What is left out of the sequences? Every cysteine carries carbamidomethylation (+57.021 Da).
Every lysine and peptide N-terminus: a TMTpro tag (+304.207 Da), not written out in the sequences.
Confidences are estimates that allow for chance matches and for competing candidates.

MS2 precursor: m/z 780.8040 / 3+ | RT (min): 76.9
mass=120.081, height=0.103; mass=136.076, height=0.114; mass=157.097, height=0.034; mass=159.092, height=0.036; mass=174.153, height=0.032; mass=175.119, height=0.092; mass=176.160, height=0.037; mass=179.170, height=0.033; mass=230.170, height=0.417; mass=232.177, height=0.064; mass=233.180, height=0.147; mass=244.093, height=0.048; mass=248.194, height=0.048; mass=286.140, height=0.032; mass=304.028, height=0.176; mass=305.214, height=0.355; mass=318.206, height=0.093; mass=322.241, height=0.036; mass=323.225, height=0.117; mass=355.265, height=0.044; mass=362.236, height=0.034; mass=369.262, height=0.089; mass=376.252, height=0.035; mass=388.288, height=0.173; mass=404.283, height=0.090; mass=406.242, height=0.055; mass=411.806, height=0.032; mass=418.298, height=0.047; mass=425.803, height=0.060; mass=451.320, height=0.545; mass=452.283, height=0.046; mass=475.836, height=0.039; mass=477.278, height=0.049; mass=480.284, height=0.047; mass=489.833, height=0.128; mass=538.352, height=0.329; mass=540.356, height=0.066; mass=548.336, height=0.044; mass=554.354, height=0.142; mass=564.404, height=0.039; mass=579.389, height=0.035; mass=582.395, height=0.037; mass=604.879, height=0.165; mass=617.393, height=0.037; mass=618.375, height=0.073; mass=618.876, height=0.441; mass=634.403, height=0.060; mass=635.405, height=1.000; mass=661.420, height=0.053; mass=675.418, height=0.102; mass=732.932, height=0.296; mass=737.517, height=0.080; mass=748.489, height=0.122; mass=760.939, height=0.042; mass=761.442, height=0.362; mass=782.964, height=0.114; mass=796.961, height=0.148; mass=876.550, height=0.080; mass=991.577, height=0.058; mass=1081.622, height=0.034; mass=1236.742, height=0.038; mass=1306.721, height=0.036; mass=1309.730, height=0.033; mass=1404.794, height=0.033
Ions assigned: {"y1 +K": 451.32, "y2 +S": 538.35, "y3 +P": 635.41, "y3^2": 318.21, "y4 +L": 748.49, "y6 +GA": 876.55, "y7 +D": 991.58, "b1 +K": 737.52, "b1^2": 369.26, "b2^2 +L": 425.80, "b3^2 +Q": 489.83, "b4^2 +E": 554.35, "b5 +E": 1236.74, "b5^2": 618.88, "b6^2 +I": 675.42, "b7^2 +D": 732.93, "b8^2 +G": 761.44, "b9^2 +A": 796.96, "y3-H2O": 617.39, "y3-NH3": 618.38, "int(DGA)": 244.09, "int(IDG)": 286.14, "intact tag": 305.21}
Peptide call: KLQEEIDGALPSK
How sure: almost certain
Mods: only the fixed ones | Elemental formula: C86[13C]21H181N19[15N]6O31 | Matched intensity: 61% | Species: Rattus norvegicus | Measured neutral mass: 2339.390 Da

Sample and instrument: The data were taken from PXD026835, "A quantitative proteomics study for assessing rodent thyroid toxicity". The biological material was derived from Rattus norvegicus. Cleaved with trypsin. Instrument: Q Exactive HF; fragmentation: HCD.